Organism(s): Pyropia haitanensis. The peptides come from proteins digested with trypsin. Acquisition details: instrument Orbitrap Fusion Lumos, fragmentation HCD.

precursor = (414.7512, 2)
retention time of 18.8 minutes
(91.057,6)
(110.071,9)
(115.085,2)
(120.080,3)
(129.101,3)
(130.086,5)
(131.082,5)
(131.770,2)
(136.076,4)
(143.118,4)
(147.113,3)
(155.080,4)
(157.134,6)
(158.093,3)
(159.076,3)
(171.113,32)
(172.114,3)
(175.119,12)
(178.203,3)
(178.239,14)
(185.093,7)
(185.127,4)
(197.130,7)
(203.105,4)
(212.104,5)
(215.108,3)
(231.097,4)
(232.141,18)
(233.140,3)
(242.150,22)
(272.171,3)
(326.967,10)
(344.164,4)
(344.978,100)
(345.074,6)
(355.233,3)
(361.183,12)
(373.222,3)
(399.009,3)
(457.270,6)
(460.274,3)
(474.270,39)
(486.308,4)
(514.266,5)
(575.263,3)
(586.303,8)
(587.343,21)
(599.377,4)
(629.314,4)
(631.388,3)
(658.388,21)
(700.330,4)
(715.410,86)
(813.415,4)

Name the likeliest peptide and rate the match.
IGAIIEGR - 99%

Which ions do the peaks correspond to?
a2: 143.118
int AI-CO: 157.134
y1-NH3: 158.093
b2: 171.113
y1: 175.119
int AI: 185.127
y2: 232.141
b3: 242.150
b4: 355.233
y3: 361.183
y4: 474.270
y6: 658.388
y7: 715.410

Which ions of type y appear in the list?
y1, y2, y3, y4, y6 and y7.

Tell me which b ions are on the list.
b2, b3 and b4.

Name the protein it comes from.
Multifunctional fusion protein (tsf, M9PRZ8), residues 143 to 150.

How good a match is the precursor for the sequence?
The deviation from the calculated m/z of 414.7505 is +1.6 ppm.